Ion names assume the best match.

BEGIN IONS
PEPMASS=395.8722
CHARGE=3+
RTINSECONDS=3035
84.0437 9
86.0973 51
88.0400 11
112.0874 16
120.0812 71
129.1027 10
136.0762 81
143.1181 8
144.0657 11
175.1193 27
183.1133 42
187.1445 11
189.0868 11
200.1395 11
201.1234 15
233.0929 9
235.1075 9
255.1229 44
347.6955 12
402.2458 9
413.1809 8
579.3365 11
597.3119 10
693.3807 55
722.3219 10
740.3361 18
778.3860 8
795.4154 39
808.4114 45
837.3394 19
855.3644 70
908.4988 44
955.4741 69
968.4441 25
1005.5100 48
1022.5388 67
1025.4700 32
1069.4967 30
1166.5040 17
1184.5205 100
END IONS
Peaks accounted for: 175.1193 y1, 579.3365 y4, 795.4154 y6, 908.4988 y7, 1022.5388 y8, 778.3860 y6-17, 1005.5100 y8-17, 84.0437 imm. E-18, 86.0973 imm. L/I, 112.0874 imm. R-17, 120.0812 imm. F, 136.0762 imm. Y
Best hit: YNISEFTRR
Posterior probability: 98%
PTMs: none
Chemical formula: C52H80N16O16
Precursor error: +0.8 ppm
Explained intensity: 40%
Cleavages seen: 5 of 8
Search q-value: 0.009

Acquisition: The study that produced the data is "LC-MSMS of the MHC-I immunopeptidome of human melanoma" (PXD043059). Derived from Homo sapiens. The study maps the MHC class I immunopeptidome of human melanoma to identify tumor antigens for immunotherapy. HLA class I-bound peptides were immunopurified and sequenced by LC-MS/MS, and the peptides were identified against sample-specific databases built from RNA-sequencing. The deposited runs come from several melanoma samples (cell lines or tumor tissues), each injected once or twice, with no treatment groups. Sample details: extract: MHC class I immunoprecipitated peptides. Enzyme field: none; sample not digested. Instrument = orbitrap.